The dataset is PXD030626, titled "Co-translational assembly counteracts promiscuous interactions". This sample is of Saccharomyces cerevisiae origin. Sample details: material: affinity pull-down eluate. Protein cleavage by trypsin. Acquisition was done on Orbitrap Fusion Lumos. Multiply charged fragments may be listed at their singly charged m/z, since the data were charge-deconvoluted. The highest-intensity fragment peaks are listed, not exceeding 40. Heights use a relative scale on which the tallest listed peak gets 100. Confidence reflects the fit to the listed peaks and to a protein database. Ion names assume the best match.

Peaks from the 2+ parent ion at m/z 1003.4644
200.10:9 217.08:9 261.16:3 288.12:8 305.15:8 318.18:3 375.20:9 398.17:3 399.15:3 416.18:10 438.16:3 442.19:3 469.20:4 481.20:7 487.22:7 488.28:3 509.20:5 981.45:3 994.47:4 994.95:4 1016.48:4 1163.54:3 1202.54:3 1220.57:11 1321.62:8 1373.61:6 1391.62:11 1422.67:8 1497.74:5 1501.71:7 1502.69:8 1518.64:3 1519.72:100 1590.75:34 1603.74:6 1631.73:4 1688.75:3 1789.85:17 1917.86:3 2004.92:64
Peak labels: none made
Top candidate: unidentified
Measured neutral mass: 2004.914 Da